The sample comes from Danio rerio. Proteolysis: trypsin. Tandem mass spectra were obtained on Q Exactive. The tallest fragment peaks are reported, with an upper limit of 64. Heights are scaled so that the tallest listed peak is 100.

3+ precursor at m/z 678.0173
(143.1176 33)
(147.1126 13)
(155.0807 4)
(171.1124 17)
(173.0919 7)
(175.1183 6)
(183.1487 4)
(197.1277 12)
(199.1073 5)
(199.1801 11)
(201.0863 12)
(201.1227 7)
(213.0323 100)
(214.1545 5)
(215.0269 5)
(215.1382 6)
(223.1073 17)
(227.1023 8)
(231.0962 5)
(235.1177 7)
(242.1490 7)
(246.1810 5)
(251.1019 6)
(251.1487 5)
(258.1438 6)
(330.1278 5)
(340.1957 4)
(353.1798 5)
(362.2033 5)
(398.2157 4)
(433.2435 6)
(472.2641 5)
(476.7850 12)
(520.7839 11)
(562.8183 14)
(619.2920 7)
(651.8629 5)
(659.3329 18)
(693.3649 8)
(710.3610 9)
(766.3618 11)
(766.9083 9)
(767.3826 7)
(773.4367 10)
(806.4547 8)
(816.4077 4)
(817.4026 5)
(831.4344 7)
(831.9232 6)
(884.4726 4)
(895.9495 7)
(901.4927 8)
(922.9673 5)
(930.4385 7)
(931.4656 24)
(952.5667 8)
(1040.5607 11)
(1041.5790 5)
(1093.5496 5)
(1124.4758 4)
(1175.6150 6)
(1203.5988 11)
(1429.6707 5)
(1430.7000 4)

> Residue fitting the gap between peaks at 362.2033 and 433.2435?
Difference 71.0402, in line with alanine (A) (residue mass 71.0371).

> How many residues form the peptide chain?
Its length is 19 residues.

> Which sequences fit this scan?
AVAEELSAERGFLPEASQK, 99%

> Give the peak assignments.
143.1176 = a2; 147.1126 = y1; 171.1124 = b2; 173.0919 = y3-NH3^2; 214.1545 = a3; 242.1490 = b3; 258.1438 = y2-NH3; 330.1278 = AEE internal; 353.1798 = b4-H2O; 362.2033 = y3; 433.2435 = y4; 659.3329 = y6; 710.3610 = y13^2; 766.9083 = y14^2; 831.4344 = y15^2; 895.9495 = y16^2; 922.9673 = y17-NH3^2; 931.4656 = y17^2

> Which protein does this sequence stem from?
Betaine--homocysteine S-methyltransferase 1 (bhmt, Q32LQ4), residues 304 to 322.